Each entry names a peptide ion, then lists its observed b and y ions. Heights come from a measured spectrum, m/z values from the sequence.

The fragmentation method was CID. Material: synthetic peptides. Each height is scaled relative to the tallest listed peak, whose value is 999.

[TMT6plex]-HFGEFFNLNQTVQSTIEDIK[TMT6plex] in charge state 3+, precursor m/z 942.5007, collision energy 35
367.2291 26 b1
376.2757 447 y1
474.2842 26 y6++
489.3598 342 y2
514.2975 26 b2
554.7743 184 b7++
571.3190 26 b3
581.8295 26 y8++
604.3867 237 y3
611.3163 131 b8++
631.3637 26 y9++
668.3378 105 b9++
700.3616 105 b4
732.3671 473 b10++
733.4293 946 y4
745.9168 79 y11++
782.8909 368 b11++
802.9383 26 y12++
832.4252 263 b12++
846.5134 736 y5
847.4300 368 b5
859.4803 26 y13++
896.4544 999 b13++
916.5018 131 y14++
947.5611 105 y6
990.4943 79 b15++
994.4984 105 b6
1034.5931 526 y7
1047.0364 105 b16++
1108.5414 79 b7
1111.5576 473 b17++
1128.0914 131 y17++
1162.6517 500 y8
1169.0710 500 b18++
1221.6254 184 b8
1225.6132 710 b19++
1230.1365 26 y19++
1261.7201 158 y9
1335.6683 79 b9
1362.7678 131 y10
1463.7269 79 b10
1490.8263 26 y11
1663.8430 53 b12

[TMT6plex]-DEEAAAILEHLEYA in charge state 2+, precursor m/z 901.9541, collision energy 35
345.1971 30 b1
474.2397 10 b2
603.2823 20 b3
632.3038 60 y5
654.8353 440 b10++
674.3195 20 b4
711.3773 380 b11++
745.3566 50 b5
761.3464 70 y6
775.8986 999 b12++
816.3937 110 b6
857.4303 589 b13++
874.4305 90 y7
929.4777 140 b7
987.5146 20 y8
1042.5618 110 b8
1058.5516 10 y9
1171.6044 250 b9
1308.6633 20 b10

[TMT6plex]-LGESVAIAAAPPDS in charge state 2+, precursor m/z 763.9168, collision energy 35
318.1296 40 y3
415.1823 779 y4
486.2195 130 y5
529.3184 30 b3
557.2566 40 y6
628.2937 70 y7
715.4188 20 b5
741.3777 20 y8
786.4559 10 b6
812.4149 10 y9
899.5400 100 b7
970.5771 40 b8
998.5153 10 y11
1041.6141 180 b9
1112.6512 999 b10

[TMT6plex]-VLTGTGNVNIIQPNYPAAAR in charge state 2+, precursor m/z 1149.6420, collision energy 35
329.2386 40 b1
442.3227 100 b2
485.2831 110 y5
543.3704 100 b3
600.3918 50 b4
648.3464 50 y6
701.4395 80 b5
758.4610 50 b6
762.3893 30 y7
799.4259 10 y15++
859.4421 999 y8
872.5039 200 b7
971.5723 240 b8
987.5007 320 y9
1085.6152 230 b9
1100.5847 300 y10
1198.6993 290 b10
1213.6688 100 y11
1311.7833 340 b11
1327.7117 270 y12
1426.7802 90 y13
1439.8419 450 b12
1540.8230 50 y14
1597.8445 120 y15
1650.9376 20 b14
1698.8922 50 y16
1755.9137 130 y17
1814.0010 40 b15
1856.9613 120 y18
1970.0454 120 y19

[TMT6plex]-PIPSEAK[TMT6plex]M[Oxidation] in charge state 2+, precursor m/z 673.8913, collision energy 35
327.2230 20 b1
362.1991 20 y4++
440.3070 999 b2
454.2415 50 y6++
510.7835 30 y7++
523.3112 40 y2
537.3598 30 b3
591.3683 839 b7++
594.3483 190 y3
624.3918 90 b4
723.3909 30 y4
753.4344 230 b5
810.4229 30 y5
824.4716 30 b6
907.4756 939 y6
1020.5597 40 y7
1181.7294 20 b7

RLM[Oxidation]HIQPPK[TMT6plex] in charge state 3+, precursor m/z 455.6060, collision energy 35
209.1176 30 b3++
237.1679 120 y2++
270.1924 20 b2
277.6470 40 b4++
285.6943 999 y3++
334.1891 120 b5++
349.7236 40 y4++
376.2757 310 y1
398.2184 949 b6++
406.2656 80 y5++
417.2278 100 b3
473.3285 320 y2
495.2711 30 b8++
554.2867 230 b4
570.3813 799 y3
604.8548 100 y8++
667.3708 180 b5
698.4398 40 y4
795.4294 280 b6

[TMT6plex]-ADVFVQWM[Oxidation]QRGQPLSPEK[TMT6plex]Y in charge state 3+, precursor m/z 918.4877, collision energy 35
416.2343 999 b2
539.3391 666 y2
662.3711 333 b4
761.4395 333 b5
765.4344 999 y4
766.4252 333 y11++
846.4299 666 b12++
852.4664 666 y5
889.4981 666 b6
965.5505 666 y6
1062.6033 999 y7
1075.5774 333 b7
1108.0620 333 b17++
1169.6144 999 y17++

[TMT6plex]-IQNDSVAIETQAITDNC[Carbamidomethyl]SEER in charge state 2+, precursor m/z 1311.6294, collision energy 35
433.2041 31 y3
471.3128 113 b2
520.2361 41 y4
585.3558 62 b3
661.7857 21 y11++
680.2668 51 y5
700.3827 999 b4
712.3095 10 y12++
776.8308 227 y13++
787.4147 288 b5
794.3098 979 y6
833.3729 21 y14++
868.8914 93 y15++
886.4832 536 b6
909.3367 134 y7
918.4257 41 y16++
957.5203 669 b7
961.9417 82 y17++
1010.3843 536 y8
1019.4551 41 y18++
1070.6044 515 b8
1076.4766 41 y19++
1123.4684 227 y9
1140.5059 41 y20++
1194.5055 371 y10
1199.6470 443 b9
1300.6946 21 b10
1322.5641 41 y11
1423.6118 484 y12
1428.7532 175 b11
1499.7903 288 b12
1552.6544 433 y13
1612.8744 319 b13
1665.7384 268 y14
1713.9220 51 b14
1736.7755 381 y15
1828.9490 474 b15
1835.8440 72 y16
1922.8760 525 y17
1942.9919 21 b16

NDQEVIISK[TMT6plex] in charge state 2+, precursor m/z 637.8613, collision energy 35
230.0771 40 b2
358.1357 40 b3
376.2757 599 y1
459.2971 20 y6++
463.3078 999 y2
487.1783 220 b4
523.3264 50 y7++
576.3918 729 y3
580.8398 30 y8++
586.2467 440 b5
689.4759 699 y4
699.3308 480 b6
788.5443 200 y5
812.4149 500 b7
899.4469 310 b8
917.5869 50 y6